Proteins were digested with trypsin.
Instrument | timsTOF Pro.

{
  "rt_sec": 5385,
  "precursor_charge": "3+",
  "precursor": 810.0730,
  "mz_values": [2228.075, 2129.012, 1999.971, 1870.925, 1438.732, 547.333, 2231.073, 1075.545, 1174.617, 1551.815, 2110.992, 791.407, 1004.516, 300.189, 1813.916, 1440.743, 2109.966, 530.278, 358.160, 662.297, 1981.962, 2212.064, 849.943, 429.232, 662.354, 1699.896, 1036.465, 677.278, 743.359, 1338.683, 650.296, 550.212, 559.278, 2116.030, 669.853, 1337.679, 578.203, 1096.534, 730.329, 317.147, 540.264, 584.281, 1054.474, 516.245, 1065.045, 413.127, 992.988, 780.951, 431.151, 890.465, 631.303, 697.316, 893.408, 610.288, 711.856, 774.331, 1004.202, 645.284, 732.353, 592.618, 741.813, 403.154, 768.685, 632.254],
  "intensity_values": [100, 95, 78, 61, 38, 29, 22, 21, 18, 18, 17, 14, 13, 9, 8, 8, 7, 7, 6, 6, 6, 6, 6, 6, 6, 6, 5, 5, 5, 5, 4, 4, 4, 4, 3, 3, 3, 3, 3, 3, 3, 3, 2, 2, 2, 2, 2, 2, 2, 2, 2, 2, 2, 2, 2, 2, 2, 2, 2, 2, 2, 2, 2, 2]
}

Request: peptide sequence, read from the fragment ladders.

For precursor m/z 810.0730 and charge 3+: neutral mass 2427.197 Da.

Series: y; read from: C-terminus; start: water plus a proton (19.018):
y? 547.333: +528.315 = a gap, not read here
y? 662.354: +115.021 = D
y? 791.407: +129.053 = E
y? 890.465: +99.058 = V
y? 1004.516: +114.051 = N
y? 1075.545: +71.029 = A
y? 1174.617: +99.072 = V
y? 1337.679: +163.062 = Y
y? 1438.732: +101.053 = T
y? 1551.815: +113.083 = L/I
y? 1813.916: +262.101 = possibly D + F
y? 1870.925: +57.009 = G
y? 1999.971: +129.046 = E
y? 2129.012: +129.041 = E
y? 2228.075: +99.063 = V
The last y ion falls 200.13 short of MH+, which corresponds to possibly L/I + S, or T + V

With a proton (1.007) as the starting point, the b ladder from the N-terminus reads:
b? 300.189: +299.182 = possibly L/I + W
b? 429.232: +129.043 = E
b? 730.329: +301.097 = possibly D + W

Given the precursor mass, the b ion at 730.329 and the y ion at 1813.916 break bonds that are 115.03 apart: D
Given the precursor mass, the b ion at 730.329 and the y ion at 1551.815 break bonds that are 147.07 apart: F

Putting the steps together: [200.13]VEEGDFLTYVANVED[528.315]. This is not a full sequence. L is written for L/I.

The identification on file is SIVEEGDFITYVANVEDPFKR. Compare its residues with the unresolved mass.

SI weighs 200.116, for the gap of 200.13.
PFKR weighs 528.317, for the gap of 528.315.
Total: 2427.196 Da calculated, 2427.197 Da from the precursor.

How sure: confident
Peak labels:
mz,ion
300.189,b(3)+
358.160,int VEE
429.232,b(4)+
540.264,b(5)-H2O+
547.333,y(4)+
662.354,y(5)+
730.329,b(7)+
743.359,y(19)+++
791.407,y(6)+
849.943,y(14)++
890.465,y(7)+
1004.516,y(8)+
1075.545,y(9)+
1174.617,y(10)+
1337.679,y(11)+
1338.683,y(11)+ isotope
1438.732,y(12)+
1551.815,y(13)+
1813.916,y(15)+
1870.925,y(16)+
1981.962,y(17)-H2O+
1999.971,y(17)+
2110.992,y(18)-H2O+
2129.012,y(18)+
2228.075,y(19)+